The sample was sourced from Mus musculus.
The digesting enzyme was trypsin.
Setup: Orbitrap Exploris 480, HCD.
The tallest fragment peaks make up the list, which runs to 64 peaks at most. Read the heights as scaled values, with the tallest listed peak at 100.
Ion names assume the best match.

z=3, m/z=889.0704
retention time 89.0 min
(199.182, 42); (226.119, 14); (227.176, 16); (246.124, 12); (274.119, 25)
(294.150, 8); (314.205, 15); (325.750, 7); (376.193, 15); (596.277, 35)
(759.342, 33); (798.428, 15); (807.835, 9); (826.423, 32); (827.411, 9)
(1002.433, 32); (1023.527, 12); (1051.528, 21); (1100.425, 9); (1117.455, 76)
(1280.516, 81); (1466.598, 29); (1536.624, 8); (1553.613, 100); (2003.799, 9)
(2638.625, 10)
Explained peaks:
* 294.150 = y2+ +M(+15.99)K
* 1002.433 = y8+
* 807.835 = y14++
* 826.423 = b7+
* 1051.528 = b10+ +PGA
* 798.428 = a7+
Ranked matches:
1. RQENQGLPGAPGNSEQDFMSDLM(+15.99)K, probability 0.55
2. RQENQGLPGAPGNSEQDFM(+15.99)SDLMK, probability 0.05
3. none of these, probability 0.40